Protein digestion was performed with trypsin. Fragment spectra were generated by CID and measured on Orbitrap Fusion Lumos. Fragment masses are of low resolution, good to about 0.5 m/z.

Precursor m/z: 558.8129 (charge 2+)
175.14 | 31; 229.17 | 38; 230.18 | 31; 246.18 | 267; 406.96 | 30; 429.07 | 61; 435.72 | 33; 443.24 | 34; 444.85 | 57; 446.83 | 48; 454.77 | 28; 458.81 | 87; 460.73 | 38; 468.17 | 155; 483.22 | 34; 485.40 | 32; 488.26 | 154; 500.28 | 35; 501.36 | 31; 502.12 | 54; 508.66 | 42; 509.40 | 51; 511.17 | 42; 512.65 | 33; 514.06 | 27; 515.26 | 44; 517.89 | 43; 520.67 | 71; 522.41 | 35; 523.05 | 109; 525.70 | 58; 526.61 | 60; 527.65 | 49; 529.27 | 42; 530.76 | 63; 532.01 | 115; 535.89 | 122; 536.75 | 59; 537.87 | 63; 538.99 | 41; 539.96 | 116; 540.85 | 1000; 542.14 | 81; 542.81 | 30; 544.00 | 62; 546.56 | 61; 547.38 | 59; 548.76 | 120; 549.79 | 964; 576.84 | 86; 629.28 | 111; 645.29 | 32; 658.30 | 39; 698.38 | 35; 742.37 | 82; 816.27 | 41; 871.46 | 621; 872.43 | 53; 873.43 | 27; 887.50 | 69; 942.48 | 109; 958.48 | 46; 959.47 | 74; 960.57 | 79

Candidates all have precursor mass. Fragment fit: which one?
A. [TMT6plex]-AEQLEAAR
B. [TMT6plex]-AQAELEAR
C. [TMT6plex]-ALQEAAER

B fits best.

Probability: 99%
Fragment assignments: 175.14 (y_1), 229.17 (y_2-17), 246.18 (y_2), 483.22 (b_3-17), 488.26 (y_4), 500.28 (b_3), 549.79 (prec-18^2+), 629.28 (b_4), 742.37 (b_5), 871.46 (b_6), 872.43 (b_6 M+1), 942.48 (b_7)